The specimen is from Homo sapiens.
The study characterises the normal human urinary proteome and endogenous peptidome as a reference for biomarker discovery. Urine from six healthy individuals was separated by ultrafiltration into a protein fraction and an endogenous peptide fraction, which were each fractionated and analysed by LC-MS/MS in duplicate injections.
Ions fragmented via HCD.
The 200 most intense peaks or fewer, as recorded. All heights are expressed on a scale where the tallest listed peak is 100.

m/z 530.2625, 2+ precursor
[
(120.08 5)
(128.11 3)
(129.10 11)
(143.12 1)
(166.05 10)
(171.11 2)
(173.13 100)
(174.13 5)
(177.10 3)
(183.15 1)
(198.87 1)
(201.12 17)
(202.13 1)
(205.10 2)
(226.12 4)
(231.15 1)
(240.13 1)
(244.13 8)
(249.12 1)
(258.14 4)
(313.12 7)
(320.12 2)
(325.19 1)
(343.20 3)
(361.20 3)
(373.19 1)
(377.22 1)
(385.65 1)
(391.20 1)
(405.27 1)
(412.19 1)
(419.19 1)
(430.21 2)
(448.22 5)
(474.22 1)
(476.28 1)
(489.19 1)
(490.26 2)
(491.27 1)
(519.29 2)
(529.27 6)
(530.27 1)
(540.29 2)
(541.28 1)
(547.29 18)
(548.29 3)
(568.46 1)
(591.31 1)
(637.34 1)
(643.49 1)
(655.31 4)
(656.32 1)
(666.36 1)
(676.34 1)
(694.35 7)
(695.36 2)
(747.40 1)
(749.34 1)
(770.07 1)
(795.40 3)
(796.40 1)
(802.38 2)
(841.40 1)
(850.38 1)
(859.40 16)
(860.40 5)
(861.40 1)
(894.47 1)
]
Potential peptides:
1. SLGFDKVFM(+15.99) (prob. 0.99)
Chemical formula: C49H74N10O14S
Monoisotopic mass: 1058.5107 Da
Precursor error: -0.2 ppm
Matched intensity: 75%
Bond coverage: 7 of 8
Protein match: Uromodulin (UMOD, P07911)
Neutral mass: 1058.510 Da
Residues whose order the peaks leave open: S1-L2
Matched peaks:
imm. F 120.08
int. LG-CO 143.12
y1 166.05
int. LG 171.11
a2 173.13
a2 M+1 174.13
int. GF-CO 177.10
b2 201.12
b2 M+1 202.13
int. GF 205.10
b3-H2O 240.13
int. DK 244.13
y2-CH4SO 249.12
b3 258.14
y2 313.12
int. GFD 320.12
int. DKV 343.20
int. FDK 391.20
y3 412.19
y7++ 430.21
int. GFDK 448.22
int. FDKV 490.26
int. FDKV M+1 491.27
y4 540.29
y5-CH4SO 591.31
y5 655.31
y5 M+1 656.32
b7 747.40
y7-CH4SO 795.40
y7-CH4SO M+1 796.40
y6 802.38
y7 859.40
y7 M+1 860.40
y7 M+2 861.40
b8 894.47